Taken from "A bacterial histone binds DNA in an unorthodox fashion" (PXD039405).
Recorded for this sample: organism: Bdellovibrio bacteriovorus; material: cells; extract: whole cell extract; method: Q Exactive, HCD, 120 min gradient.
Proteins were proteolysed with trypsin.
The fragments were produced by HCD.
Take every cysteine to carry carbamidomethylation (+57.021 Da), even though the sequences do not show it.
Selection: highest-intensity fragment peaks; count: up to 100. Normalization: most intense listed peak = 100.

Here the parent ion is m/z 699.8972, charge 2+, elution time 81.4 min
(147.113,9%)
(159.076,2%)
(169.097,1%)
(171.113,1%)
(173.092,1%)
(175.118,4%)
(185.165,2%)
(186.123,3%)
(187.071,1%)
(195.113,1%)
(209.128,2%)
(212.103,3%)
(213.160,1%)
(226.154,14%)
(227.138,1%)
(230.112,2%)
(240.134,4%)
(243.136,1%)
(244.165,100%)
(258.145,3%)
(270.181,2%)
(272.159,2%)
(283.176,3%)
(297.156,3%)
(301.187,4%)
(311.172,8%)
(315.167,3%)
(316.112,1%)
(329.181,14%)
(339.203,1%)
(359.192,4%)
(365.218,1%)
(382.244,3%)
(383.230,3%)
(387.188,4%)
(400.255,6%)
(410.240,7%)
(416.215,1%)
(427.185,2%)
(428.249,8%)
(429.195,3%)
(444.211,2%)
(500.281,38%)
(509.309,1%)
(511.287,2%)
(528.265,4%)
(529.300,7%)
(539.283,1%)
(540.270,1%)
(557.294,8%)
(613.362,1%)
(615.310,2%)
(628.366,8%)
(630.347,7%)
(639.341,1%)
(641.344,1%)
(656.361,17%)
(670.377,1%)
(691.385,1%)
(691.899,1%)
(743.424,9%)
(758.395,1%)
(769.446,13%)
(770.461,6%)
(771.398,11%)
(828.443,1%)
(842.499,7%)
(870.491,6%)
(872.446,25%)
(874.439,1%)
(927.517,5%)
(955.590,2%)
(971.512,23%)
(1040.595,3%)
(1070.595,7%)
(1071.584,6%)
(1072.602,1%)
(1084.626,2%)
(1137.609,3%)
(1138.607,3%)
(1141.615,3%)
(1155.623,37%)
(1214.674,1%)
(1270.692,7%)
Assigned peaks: 147.11: y1, 244.17: y2, 359.19: y3, 529.30: y5, 630.35: y6, 743.42: y7, 842.50: y8, 955.59: y9, 1084.63: y10, 1270.69: y12, 186.12: b2, 315.17: b3, 444.21: b4, 557.29: b5, 656.36: b6, 769.45: b7, 870.49: b8, 927.52: b9, 1040.60: b10, 1155.62: b11, 226.15: y2-H2O, 227.14: y2-NH3, 511.29: y5-H2O, 169.10: b2-NH3, 297.16: b3-H2O, 427.19: b4-NH3, 539.28: b5-H2O, 540.27: b5-NH3, 639.34: b6-NH3, 1137.61: b11-H2O, 1138.61: b11-NH3, 416.22: a4, 691.39: parent-NH3^2+, 159.08: internal TG, 171.11: internal GI, 185.17: internal LV-CO, 187.07: internal GE, 213.16: internal LV, 243.14: internal EL, 272.16: internal ITG, 316.11: internal GEE, 387.19: internal TGID, 429.20: internal GEEL
Leading candidate: KGEELVITGIDPK
How sure: 99%
Not ruled out: n/a
PTMs: none | Elemental formula: C62H107N15O21 | Intensity explained: 58% | Species: Bdellovibrio bacteriovorus | Measured neutral mass: 1397.780 Da
Looks chimeric with: VGTAVVTGVDPVER, charge 2, m/z 699.88; its peaks: 175.12: y1, 258.15: b3, 329.18: b4, 428.25: b5, 500.28: y4, 615.31: y5, 628.37: b7, 771.40: y7, 872.45: y8, 971.51: y9, 1141.62: y11